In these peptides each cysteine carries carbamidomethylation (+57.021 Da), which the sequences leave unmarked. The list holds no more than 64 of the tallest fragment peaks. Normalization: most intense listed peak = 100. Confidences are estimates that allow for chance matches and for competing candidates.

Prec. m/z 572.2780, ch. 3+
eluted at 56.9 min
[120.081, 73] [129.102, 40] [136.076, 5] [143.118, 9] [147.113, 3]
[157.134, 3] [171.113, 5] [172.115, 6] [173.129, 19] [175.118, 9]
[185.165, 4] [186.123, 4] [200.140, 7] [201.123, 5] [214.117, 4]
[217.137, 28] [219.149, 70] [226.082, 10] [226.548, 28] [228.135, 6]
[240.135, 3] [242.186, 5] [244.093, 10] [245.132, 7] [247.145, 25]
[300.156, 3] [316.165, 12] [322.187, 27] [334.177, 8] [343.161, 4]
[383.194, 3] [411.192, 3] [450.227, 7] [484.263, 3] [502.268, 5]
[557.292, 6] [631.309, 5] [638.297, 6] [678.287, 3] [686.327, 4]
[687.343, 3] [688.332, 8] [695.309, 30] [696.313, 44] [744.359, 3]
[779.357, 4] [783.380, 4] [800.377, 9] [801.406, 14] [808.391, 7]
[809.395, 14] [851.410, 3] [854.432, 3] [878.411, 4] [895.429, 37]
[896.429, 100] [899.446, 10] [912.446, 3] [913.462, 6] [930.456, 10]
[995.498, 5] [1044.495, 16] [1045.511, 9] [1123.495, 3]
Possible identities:
* NLINHCLACEAIMR (90%)
Calculated mass: 1713.8113 Da | Precursor error: +0.5 ppm | Explained intensity: 4% | Cleavages seen: 4 of 13 | Residues whose order the peaks leave open: N1-L2, I3-H5, C6-A8, C9-M13
What each peak is: y1 = 175.118, a2 = 200.140, b2 = 228.135, y12++ = 744.359, y6 = 779.357, y9 = 1123.495

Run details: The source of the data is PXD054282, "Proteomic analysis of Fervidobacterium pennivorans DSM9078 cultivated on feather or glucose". Sample organism: Fervidobacterium pennivorans DSM 9078. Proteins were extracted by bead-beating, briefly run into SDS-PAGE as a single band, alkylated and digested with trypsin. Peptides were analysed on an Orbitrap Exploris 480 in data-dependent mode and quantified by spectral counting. Sample details: strain: DSM 9078; genome: CP003260. Proteolysis was carried out with trypsin. The instrument used was Orbitrap Exploris 480.